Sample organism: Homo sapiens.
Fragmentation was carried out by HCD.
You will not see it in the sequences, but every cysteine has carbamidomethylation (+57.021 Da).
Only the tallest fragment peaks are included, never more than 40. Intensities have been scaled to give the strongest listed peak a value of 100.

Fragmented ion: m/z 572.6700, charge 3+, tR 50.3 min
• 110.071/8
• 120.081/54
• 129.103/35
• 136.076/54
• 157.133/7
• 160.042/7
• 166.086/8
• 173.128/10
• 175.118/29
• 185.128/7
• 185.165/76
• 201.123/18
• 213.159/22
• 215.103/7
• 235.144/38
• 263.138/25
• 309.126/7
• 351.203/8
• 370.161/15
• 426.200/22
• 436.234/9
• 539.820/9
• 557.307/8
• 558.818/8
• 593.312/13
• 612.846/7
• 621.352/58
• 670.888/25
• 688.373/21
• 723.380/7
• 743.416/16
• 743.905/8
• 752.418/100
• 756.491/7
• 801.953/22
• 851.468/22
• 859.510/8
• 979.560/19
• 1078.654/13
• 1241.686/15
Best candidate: IVYVYVKKRSEFGK (good, 90%)
Modified residues: none
Monoisotopic mass: 1714.9770 Da
Bond coverage: 9 of 13
Source protein: Dynein axonemal intermediate chain 2 (DNAI2, Q9GZS0)
Position in protein: 3-16
Precursor neutral mass: 1714.988 Da
Fragment ions: 351.203 y3 | 723.380 y6 | 851.468 y7 | 979.560 y8 | 539.820 y9^2+ | 1241.686 y10 | 621.352 y10^2+ | 670.888 y11^2+ | 752.418 y12^2+ | 801.953 y13^2+ | 213.159 b2 | 129.103 y1-H2O | 612.846 y10-NH3^2+ | 743.416 y12-H2O^2+ | 743.905 y12-NH3^2+ | 185.165 a2 | 235.144 int(VY-CO) | 263.138 int(VY) | 426.200 int(YVY) | 120.081 F immonium | 136.076 Y immonium